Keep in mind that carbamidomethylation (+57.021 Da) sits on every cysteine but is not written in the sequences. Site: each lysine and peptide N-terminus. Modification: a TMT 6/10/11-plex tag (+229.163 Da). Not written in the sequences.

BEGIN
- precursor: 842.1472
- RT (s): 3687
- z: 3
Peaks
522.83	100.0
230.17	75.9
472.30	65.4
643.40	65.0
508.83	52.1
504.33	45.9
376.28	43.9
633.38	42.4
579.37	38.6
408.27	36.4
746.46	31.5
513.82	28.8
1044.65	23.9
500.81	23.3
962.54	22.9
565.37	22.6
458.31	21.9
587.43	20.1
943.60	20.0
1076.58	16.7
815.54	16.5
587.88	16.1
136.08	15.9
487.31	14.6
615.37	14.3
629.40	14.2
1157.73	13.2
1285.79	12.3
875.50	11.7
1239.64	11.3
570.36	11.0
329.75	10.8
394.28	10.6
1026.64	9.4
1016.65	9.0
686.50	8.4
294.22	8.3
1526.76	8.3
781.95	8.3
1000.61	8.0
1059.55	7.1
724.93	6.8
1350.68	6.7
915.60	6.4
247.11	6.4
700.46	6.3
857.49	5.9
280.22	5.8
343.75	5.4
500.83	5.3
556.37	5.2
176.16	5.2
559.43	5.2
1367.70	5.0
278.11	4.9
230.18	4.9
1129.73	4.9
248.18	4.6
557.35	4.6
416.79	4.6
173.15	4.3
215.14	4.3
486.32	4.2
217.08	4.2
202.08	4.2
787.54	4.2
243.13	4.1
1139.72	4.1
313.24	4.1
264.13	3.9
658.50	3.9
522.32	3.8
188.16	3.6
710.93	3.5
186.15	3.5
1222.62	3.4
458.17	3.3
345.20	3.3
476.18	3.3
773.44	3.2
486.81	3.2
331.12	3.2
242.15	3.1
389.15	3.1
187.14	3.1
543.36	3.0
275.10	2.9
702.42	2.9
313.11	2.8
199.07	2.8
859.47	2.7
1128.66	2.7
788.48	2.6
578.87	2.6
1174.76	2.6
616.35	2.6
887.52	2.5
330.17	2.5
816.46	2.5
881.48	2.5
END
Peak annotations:
136.08: Y immonium
187.14: int TI-CO
199.07: int SE-H2O
202.08: int NS
215.14: int TI
217.08: int SE
230.17: intact tag
242.15: int IQ
243.13: int EL
278.11: int YN
294.22: b(1)²⁺
313.11: int NSE-H2O
330.17: int SEL
331.12: int NSE
343.75: b(2)²⁺
376.28: y(1)
408.27: b(3)²⁺
472.30: b(4)²⁺
486.32: y(2)-H2O
487.31: y(2)-NH3
504.33: y(2)
513.82: b(5)-H2O²⁺
522.83: b(5)²⁺
559.43: a(1)
570.36: b(6)-H2O²⁺
579.37: b(6)²⁺
587.43: b(1)
615.37: y(3)-H2O
616.35: y(3)-NH3
633.38: y(3)
643.40: b(7)²⁺
658.50: a(2)
686.50: b(2)
724.93: b(8)²⁺
746.46: y(4)
773.44: b(9)-NH3²⁺
781.95: b(9)²⁺
787.54: a(3)
815.54: b(3)
816.46: b(10)-H2O²⁺
857.49: y(5)-H2O
875.50: y(5)
881.48: b(11)-NH3²⁺
915.60: a(4)
943.60: b(4)
962.54: y(6)
1016.65: a(5)
1026.64: b(5)-H2O
1044.65: b(5)
1059.55: y(7)-NH3
1076.58: y(7)
1129.73: a(6)
1139.72: b(6)-H2O
1157.73: b(6)
1222.62: y(8)-NH3
1239.64: y(8)
1285.79: b(7)
1350.68: y(9)-NH3
1367.70: y(9)
ID: KVEQTIQYNSELEQK
Confidence in the match: firm, 99%
Backbone bonds with an ion: 14 of 14
Species: Homo sapiens
Observed mass: 2523.420 Da

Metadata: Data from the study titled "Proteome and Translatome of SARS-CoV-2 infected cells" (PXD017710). This sample is of Homo sapiens origin. Sample details: run type: fraction series; material: cells; fraction: 4. The proteins underwent trypsin digestion. The instrument was Q Exactive HF, and the fragmentation method was HCD.